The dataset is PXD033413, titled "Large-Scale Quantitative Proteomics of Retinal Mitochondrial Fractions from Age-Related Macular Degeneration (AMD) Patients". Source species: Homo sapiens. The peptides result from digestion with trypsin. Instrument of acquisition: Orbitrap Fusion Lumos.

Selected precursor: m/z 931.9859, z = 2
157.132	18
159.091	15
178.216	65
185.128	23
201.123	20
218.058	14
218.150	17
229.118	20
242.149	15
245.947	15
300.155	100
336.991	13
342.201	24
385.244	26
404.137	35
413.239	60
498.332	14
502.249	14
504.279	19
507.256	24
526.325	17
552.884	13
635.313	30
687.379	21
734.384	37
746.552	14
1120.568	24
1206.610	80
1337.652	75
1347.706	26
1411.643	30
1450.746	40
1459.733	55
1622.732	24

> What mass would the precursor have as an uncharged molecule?
Neutral mass: 1861.957 Da; formula: (m/z − 1.00728) × 2.

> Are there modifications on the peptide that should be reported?
No, nothing to report.

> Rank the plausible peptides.
ALDLLMGSNTIVQSMAAK
ID confidence: 99%

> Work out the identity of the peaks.
  157.132 a2+
  185.128 b2+
  201.123 y2-NH3+
  218.150 y2+
  229.118 int(LD)
  300.155 b3+
  342.201 int(LDL)
  385.244 a4+
  413.239 b4+
  507.256 y5+
  526.325 b5+
  635.313 y6+
  734.384 y7+
  1206.610 y12+
  1337.652 y13+
  1450.746 y14+

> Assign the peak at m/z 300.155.
The peak at m/z 300.155 comes from b3+, that is, the first 3 residues (ALD), charge 1+.

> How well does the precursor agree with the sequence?
The computed m/z is 931.9894; the error is therefore -3.7 ppm.

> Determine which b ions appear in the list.
b2, b3, b4 and b5.